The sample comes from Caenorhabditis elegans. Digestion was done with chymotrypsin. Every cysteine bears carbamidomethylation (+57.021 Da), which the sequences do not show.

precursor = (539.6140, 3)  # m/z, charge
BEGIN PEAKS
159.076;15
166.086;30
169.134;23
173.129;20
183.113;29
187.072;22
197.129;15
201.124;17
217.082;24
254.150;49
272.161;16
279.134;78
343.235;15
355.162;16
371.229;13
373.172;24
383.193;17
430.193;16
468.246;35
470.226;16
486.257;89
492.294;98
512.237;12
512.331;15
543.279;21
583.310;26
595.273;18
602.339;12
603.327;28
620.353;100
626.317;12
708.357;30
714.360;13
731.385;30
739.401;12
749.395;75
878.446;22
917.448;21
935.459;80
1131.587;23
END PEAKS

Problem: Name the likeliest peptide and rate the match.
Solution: DEKIPVGEEQGRLF
How sure: 99%

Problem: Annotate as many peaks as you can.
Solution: 159.076 -> GE-CO internal; 166.086 -> y1; 169.134 -> PV-CO internal; 187.072 -> GE internal; 197.129 -> PV internal; 217.082 -> a2; 254.150 -> PVG internal; 355.162 -> b3-H2O; 371.229 -> EKI internal; 373.172 -> b3; 383.193 -> PVGE internal; 468.246 -> b4-H2O; 486.257 -> b4; 492.294 -> y4; 512.237 -> PVGEE internal; 583.310 -> b5; 603.327 -> y5-NH3; 620.353 -> y5; 731.385 -> y6-H2O; 739.401 -> b7; 749.395 -> y6; 878.446 -> y7; 917.448 -> y8-H2O; 935.459 -> y8; 1131.587 -> y10

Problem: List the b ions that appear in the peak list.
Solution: b3, b4, b5 and b7.

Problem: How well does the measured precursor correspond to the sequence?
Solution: m/z calculated: 539.6141. Resulting error: -0.3 ppm.